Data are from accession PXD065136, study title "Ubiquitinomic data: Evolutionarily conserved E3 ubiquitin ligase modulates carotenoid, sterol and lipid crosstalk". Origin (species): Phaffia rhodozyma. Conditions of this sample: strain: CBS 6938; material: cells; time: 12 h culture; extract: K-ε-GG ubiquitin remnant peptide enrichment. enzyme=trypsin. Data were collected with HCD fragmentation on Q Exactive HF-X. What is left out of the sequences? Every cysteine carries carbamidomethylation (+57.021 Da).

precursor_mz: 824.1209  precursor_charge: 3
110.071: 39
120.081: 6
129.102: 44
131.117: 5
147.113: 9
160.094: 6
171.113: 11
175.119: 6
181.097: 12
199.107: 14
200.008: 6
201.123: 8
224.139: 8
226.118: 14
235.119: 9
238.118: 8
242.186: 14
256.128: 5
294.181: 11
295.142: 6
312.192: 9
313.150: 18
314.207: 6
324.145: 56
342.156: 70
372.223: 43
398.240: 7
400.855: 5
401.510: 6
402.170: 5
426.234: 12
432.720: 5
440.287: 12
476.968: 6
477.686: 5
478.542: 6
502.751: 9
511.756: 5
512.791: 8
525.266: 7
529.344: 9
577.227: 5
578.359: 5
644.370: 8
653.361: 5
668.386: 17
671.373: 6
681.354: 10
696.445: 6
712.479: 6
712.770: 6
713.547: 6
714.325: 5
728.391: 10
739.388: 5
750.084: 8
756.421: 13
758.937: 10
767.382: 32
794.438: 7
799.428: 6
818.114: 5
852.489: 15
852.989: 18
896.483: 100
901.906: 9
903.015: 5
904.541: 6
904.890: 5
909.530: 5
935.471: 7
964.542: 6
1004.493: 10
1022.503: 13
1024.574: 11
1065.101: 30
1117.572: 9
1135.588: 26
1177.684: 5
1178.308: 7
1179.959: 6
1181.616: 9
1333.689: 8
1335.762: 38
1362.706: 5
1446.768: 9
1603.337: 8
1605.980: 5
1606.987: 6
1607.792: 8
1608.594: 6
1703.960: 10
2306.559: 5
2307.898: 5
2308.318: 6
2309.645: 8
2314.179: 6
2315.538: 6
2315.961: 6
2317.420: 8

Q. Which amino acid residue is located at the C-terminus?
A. K, that is, lysine.

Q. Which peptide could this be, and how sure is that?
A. GFHPTNLPASLPTLKPAGPTTPQK
Chance of being right: 99%

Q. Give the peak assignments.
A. y1+ 147.113, y3+ 372.223, y6+ 671.373, y7+ 728.391, y8+ 799.428, y9+ 896.483, y10+ 1024.574, y10++ 512.791, y13+ 1335.762, y13++ 668.386, y17+ 1703.960, y17++ 852.489, y21++ 1065.101, b3+ 342.156, b7+ 767.382, b8++ 432.720, b9+ 935.471, b10+ 1022.503, b10++ 511.756, b11+ 1135.588, b13+ 1333.689, b14+ 1446.768, y1-H2O+ 129.102, y6-H2O+ 653.361, b3-H2O+ 324.145, b10-H2O+ 1004.493, b10-H2O++ 502.751, b11-H2O+ 1117.572, a7+ 739.388, prec-H2O+++ 818.114, internal-PT-CO 171.113, internal-PT-H2O 181.097, internal-PT 199.107, internal-SL 201.123, internal-PQ 226.118, internal-HP 235.119, internal-PAS-H2O 238.118, internal-LK 242.186, internal-PAS 256.128, internal-LPT-H2O 294.181, internal-PTN-H2O 295.142, internal-LPT 312.192, internal-PTN 313.150, internal-PTNL 426.234, internal-PTLK 440.287, internal-PTTPQ 525.266, immonium H 110.071, immonium F 120.081, y17++ iso1 852.989